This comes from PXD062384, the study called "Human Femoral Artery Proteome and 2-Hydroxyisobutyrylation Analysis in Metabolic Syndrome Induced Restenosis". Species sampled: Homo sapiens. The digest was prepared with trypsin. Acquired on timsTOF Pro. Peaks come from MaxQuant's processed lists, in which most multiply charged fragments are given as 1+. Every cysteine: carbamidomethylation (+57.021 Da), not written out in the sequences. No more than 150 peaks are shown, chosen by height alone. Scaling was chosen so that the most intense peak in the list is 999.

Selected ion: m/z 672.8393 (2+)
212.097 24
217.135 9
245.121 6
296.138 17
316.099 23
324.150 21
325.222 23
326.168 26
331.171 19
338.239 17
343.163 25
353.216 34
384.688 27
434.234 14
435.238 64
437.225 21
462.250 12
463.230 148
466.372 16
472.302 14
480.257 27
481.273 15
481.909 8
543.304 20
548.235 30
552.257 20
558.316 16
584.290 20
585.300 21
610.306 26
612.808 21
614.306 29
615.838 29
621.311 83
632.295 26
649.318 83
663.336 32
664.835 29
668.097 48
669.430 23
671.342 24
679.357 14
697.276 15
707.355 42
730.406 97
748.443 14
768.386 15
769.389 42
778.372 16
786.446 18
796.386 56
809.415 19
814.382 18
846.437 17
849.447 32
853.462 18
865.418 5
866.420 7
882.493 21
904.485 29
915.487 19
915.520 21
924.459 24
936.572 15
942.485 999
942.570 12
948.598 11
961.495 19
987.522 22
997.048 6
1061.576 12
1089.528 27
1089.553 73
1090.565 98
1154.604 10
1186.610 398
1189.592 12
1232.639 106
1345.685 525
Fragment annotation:
y3-H2O 462.250
y3-NH3 463.230
y3 480.257
internal DIHW 552.257
y9-NH3 2+ 585.300
internal PFPDIH 707.355
y5 730.406
b8 865.418
y7 942.485
y8 1089.553
y8 M+1 1090.565
y9 1186.610
Peptide: GTPFPDIHWFK - 98%
Formula: C67H89N15O15 | Source protein: Hemicentin-1 (HMCN1, Q96RW7) | Location: 1479-1489 | Taxon: Homo sapiens | Observed mass: 1343.664 Da